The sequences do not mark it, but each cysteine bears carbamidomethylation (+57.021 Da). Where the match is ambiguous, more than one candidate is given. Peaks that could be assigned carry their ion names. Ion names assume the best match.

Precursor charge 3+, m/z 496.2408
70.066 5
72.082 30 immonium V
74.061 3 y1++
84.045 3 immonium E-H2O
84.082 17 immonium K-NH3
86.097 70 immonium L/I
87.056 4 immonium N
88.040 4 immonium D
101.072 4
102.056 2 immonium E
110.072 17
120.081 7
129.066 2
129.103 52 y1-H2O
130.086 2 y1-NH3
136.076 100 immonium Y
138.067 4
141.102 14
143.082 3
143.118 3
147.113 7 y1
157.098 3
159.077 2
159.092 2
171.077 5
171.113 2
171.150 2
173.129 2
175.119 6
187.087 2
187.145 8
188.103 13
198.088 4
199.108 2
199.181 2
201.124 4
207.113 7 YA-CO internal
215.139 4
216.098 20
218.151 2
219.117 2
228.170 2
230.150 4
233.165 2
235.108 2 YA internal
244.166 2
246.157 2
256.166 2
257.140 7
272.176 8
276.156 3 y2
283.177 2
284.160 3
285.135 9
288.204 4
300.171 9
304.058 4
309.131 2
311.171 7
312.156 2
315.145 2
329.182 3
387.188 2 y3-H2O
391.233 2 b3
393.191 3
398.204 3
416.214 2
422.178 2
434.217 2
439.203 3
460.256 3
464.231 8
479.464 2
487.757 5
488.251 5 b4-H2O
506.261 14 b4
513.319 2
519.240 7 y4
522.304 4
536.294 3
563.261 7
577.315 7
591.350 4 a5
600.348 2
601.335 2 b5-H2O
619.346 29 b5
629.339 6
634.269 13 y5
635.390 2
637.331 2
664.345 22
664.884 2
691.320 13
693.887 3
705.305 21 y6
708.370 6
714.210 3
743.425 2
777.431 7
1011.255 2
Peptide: KYVDIYADNEEK [0.99]
Elemental formula: C66H99N15O24
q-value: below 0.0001
Source protein: Cytochrome c peroxidase, mitochondrial (CCP1, Q6URB0)
Residues: 333-344
Species: Cryptococcus neoformans
Observed mass: 1485.701 Da

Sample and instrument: The sample comes from Cryptococcus neoformans VNI. Sample conditions: strain: clinical isolate 2807 (VNI); material: cytoplasmic protein extract of yeast cells; medium: minimal medium. Digestion protease: trypsin. Mass spectrometer used: Q Exactive HF.